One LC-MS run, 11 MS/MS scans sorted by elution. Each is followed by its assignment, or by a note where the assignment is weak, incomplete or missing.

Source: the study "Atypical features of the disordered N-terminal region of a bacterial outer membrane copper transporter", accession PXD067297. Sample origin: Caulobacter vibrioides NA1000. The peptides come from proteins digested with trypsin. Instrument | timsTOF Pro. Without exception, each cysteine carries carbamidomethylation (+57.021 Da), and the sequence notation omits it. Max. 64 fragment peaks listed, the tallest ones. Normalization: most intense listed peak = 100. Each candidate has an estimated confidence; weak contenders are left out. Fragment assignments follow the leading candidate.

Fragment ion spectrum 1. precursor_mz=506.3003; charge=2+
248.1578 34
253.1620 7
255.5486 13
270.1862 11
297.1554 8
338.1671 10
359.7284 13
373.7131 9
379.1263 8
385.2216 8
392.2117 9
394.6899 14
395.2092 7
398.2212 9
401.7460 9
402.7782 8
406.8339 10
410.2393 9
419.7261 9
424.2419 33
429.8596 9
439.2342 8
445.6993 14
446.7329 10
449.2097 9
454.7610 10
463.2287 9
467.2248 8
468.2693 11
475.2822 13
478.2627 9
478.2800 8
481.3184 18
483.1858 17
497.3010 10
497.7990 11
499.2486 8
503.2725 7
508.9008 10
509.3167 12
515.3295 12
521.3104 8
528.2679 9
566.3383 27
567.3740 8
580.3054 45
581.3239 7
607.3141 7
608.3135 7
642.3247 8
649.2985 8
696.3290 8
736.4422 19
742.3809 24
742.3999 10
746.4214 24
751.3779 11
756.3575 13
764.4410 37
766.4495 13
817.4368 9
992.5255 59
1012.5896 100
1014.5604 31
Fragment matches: 248.1578 is y2; 503.2725 is y5; 742.3999 is y8; 270.1862 is b2; 509.3167 is b5; 566.3383 is b6; 764.4410 is b8; 253.1620 is b2-NH3; 746.4214 is b8-H2O; 373.7131 is b8-H2O^2; 424.2419 is b9-H2O^2; 481.3184 is a5; 736.4422 is a8; 497.3010 is precursor-H2O^2; 297.1554 is int(PAAG); 497.7990 is precursor-H2O^2 13C
What it could be:
#1 LRPAAGPTTK (weak, 55%)

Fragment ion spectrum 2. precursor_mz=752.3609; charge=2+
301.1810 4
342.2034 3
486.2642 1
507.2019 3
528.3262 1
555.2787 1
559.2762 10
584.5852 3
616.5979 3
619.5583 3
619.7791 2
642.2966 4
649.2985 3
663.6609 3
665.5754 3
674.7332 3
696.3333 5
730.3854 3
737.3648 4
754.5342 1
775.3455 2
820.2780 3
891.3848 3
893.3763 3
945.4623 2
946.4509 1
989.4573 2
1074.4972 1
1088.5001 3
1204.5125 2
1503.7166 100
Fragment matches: 559.2762 is y5; 775.3455 is y7; 989.4573 is y9; 1088.5001 is y10; 945.4623 is b9; 1074.4972 is b10; 642.2966 is b12-NH3^2; 1503.7166 is precursor
What it could be:
#1 KGTEVVDTDEQ[Deamidated]PGK (moderate, 65%)

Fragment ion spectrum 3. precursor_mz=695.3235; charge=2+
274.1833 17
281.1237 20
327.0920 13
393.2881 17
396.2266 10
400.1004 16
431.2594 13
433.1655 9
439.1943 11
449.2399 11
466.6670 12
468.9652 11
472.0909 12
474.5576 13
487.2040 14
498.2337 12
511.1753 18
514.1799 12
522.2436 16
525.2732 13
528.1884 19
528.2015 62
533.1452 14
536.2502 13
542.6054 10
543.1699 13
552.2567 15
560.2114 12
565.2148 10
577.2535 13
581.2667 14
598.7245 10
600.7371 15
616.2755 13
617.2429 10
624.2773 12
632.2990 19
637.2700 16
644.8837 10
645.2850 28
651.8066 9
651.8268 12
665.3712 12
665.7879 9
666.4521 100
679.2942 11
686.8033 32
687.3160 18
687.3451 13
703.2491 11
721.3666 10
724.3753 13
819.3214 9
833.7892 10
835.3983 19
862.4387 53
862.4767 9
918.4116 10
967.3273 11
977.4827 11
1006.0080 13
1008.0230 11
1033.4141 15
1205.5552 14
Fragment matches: 274.1833 is y2; 862.4387 is y8; 977.4827 is y9; 1205.5552 is y11; 651.8066 is y12^2; 528.2015 is b5; 281.1237 is b3-H2O; 511.1753 is b5-NH3; 686.8033 is precursor-NH3^2
What it could be:
#1 SPNNDPTGAFDVR (moderate, 80%)

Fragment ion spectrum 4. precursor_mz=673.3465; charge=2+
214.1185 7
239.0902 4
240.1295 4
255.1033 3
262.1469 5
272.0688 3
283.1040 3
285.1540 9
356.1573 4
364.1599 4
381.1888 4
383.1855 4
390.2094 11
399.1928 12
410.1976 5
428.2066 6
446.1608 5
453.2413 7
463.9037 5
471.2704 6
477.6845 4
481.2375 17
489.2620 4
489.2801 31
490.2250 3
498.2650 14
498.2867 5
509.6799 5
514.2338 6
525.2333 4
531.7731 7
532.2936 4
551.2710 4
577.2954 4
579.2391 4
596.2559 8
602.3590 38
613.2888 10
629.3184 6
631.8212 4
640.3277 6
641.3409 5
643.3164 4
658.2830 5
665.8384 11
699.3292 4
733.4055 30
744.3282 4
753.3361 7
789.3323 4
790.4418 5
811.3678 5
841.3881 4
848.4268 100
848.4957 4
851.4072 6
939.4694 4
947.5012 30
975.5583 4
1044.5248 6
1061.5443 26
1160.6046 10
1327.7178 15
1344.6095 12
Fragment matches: 262.1469 is y2; 390.2094 is y3; 489.2801 is y4; 602.3590 is y5; 733.4055 is y6; 848.4268 is y7; 947.5012 is y8; 1061.5443 is y9; 1160.6046 is y10; 285.1540 is b3; 399.1928 is b4; 498.2650 is b5; 613.2888 is b6; 744.3282 is b7; 471.2704 is y4-H2O; 1044.5248 is y9-NH3; 629.3184 is y11-NH3^2; 381.1888 is b4-H2O; 481.2375 is b5-NH3; 596.2559 is b6-NH3; 939.4694 is b9-NH3; 214.1185 is int(NV)
What it could be:
#1 ANVNVDMIVQSR (very strong, 99%)
Monoisotopic mass: 1344.6820 Da | Mass error: -2.6 ppm | Species: Caulobacter vibrioides | Peptide ends: one end was not made by the enzyme

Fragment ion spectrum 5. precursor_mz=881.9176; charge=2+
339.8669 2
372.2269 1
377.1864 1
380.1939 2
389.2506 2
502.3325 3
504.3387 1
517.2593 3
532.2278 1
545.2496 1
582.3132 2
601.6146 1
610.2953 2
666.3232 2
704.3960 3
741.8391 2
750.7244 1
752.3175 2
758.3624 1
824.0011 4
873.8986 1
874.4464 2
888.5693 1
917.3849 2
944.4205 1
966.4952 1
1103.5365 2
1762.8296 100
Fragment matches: 389.2506 is y3; 502.3325 is y4; 704.3960 is y6; 966.4952 is y8; 1103.5365 is y9; 666.3232 is y11^2; 545.2496 is b6; 944.4205 is b9; 372.2269 is y3-NH3; 758.3624 is y13-H2O^2; 517.2593 is a6; 1762.8296 is precursor
What it could be:
#1 GATDSIDHFDSDLTIR (strong, 90%)
Monoisotopic mass: 1761.8170 Da | Mass error: +2.1 ppm | Species: Caulobacter vibrioides | Peptide ends: one end was not made by the enzyme

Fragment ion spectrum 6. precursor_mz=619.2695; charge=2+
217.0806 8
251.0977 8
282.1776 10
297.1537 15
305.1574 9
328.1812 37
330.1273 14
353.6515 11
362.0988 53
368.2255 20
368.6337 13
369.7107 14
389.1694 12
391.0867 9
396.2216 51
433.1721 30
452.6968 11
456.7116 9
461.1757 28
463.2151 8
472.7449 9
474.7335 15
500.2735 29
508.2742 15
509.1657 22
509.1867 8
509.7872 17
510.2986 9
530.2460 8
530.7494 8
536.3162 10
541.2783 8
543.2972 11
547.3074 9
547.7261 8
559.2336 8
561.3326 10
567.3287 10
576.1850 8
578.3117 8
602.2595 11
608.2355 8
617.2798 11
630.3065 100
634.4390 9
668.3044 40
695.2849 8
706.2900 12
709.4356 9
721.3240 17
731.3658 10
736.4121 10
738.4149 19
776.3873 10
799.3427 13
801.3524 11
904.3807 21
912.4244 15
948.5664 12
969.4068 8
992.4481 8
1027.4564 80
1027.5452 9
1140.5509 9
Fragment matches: 630.3065 is y6; 362.0988 is b3; 608.2355 is b5; 904.3807 is b8; 217.0806 is y2-H2O; 297.1537 is int(PAQ); 330.1273 is int(DDV); 396.2216 is int(PAQV)
What it could be:
#1 MDDVFPAQVSE (moderate, 80%)

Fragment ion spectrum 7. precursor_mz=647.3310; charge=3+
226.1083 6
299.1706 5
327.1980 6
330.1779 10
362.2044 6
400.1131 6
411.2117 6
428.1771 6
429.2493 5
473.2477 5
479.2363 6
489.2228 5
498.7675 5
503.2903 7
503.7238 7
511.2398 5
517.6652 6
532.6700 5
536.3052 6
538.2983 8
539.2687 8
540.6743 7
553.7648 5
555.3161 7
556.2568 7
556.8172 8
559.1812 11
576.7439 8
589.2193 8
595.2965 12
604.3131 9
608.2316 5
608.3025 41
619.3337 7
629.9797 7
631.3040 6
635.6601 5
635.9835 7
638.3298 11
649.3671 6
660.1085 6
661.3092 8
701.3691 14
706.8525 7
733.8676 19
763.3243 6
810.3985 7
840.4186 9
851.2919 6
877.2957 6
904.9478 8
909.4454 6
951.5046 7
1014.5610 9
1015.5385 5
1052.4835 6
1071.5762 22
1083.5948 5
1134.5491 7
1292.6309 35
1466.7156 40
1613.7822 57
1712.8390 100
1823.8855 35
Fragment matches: nothing assigned
What it could be: none found

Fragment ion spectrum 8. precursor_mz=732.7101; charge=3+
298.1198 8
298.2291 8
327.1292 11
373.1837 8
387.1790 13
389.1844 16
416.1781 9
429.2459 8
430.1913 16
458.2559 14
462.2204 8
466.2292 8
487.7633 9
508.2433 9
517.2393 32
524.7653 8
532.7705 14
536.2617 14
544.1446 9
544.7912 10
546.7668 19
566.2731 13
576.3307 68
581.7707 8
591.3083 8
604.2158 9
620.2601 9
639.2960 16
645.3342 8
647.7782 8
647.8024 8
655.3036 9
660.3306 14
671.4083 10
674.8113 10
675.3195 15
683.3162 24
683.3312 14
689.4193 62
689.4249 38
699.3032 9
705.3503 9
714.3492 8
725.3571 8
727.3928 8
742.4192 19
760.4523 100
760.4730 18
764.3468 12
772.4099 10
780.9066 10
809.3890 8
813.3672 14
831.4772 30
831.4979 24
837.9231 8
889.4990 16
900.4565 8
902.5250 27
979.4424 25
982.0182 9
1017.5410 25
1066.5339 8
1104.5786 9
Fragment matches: 576.3307 is y5; 689.4193 is y6; 760.4523 is y7; 831.4979 is y8; 902.5250 is y9; 1017.5410 is y10; 1104.5786 is y11; 780.9066 is y16^2; 764.3468 is b7; 979.4424 is b10; 458.2559 is y4-NH3; 671.4083 is y6-H2O; 772.4099 is y16-NH3^2; 389.1844 is b4-H2O; 517.2393 is b5-H2O
What it could be:
#1 AYATQTQTGGLSDAAALTNTLK (strong, 90%)
Monoisotopic mass: 2195.1070 Da | Mass error: +0.7 ppm | Species: Caulobacter vibrioides | Peptide ends: one end was not made by the enzyme

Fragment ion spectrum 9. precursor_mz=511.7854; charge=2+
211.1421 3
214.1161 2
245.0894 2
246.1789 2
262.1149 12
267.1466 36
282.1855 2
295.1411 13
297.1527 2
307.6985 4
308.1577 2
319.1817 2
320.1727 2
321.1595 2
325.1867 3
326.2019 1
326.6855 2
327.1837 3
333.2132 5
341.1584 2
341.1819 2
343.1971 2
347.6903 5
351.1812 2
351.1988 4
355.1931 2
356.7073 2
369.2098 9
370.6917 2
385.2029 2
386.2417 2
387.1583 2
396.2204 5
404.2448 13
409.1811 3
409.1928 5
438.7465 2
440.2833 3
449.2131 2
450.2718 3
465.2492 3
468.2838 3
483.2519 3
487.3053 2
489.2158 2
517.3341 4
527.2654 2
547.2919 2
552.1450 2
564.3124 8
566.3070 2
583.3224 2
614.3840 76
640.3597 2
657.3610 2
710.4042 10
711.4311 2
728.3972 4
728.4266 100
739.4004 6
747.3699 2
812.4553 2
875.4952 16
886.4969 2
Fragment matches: 246.1789 is y2; 333.2132 is y3; 404.2448 is y4; 517.3341 is y5; 614.3840 is y6; 307.6985 is y6^2; 728.4266 is y7; 875.4952 is y8; 295.1411 is b2; 409.1928 is b3; 386.2417 is y4-H2O; 489.2158 is b4-NH3; 267.1466 is a2; 211.1421 is int(PI); 325.1867 is int(NPI); 369.2098 is int(PIAS); 396.2204 is int(NPIA)
What it could be:
#1 FFNPIASVK (very strong, 99%)
Monoisotopic mass: 1021.5597 Da | Mass error: -3.3 ppm | Species: Caulobacter vibrioides | Peptide ends: one end was not made by the enzyme

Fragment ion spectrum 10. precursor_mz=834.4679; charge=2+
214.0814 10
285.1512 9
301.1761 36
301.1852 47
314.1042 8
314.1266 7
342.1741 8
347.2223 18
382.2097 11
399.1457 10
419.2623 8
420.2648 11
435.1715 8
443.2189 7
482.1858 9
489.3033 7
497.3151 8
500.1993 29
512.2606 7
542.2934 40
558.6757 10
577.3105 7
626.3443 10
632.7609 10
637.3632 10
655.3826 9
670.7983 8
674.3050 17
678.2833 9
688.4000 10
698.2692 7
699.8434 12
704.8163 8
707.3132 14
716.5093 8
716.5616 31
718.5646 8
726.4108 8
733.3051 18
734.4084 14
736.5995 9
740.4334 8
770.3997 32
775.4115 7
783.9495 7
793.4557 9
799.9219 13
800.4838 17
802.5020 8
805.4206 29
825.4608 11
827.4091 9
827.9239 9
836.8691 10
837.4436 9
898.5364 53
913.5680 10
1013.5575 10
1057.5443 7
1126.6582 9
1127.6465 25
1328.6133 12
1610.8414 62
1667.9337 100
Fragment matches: 347.2223 is y3; 489.3033 is y5; 898.5364 is y10; 1013.5575 is y11; 1126.6582 is y12; 734.4084 is y16^2; 783.9495 is y17^2; 443.2189 is b5; 542.2934 is b6; 655.3826 is b7; 770.3997 is b8; 637.3632 is b7-H2O; 825.4608 is precursor-H2O^2; 1667.9337 is precursor
What it could be:
#1 TVGGQVLDPGAALAASLK (strong, 90%)
Monoisotopic mass: 1666.9254 Da | Mass error: -2.5 ppm | Species: Caulobacter vibrioides | Peptide ends: one end was not made by the enzyme

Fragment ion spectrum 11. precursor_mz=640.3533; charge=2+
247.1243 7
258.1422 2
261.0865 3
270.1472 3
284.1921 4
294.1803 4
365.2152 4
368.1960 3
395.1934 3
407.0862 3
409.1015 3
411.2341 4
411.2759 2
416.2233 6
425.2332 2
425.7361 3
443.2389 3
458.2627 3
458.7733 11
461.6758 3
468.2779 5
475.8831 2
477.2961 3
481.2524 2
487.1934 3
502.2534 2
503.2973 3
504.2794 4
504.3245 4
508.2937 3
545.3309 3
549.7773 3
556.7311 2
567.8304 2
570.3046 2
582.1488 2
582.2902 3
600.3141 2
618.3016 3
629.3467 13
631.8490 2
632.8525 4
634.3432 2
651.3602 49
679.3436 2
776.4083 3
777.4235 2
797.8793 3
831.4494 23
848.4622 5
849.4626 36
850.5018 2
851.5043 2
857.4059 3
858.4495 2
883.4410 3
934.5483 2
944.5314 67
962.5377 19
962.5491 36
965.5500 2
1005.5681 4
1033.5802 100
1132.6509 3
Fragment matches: 247.1243 is y2; 629.3467 is y6; 776.4083 is y7; 651.3602 is b5; 849.4626 is b7; 425.2332 is b7^2; 962.5491 is b8; 1033.5802 is b9; 1132.6509 is b10; 634.3432 is b5-NH3; 831.4494 is b7-H2O; 416.2233 is b7-H2O^2; 944.5314 is b8-H2O; 508.2937 is b9-H2O^2; 934.5483 is a8; 631.8490 is precursor-NH3^2
What it could be:
#1 RYAIFPTLAVE (very strong, 99%)
Monoisotopic mass: 1278.6972 Da | Mass error: -4.0 ppm | Species: Caulobacter vibrioides | Peptide ends: one end was not made by the enzyme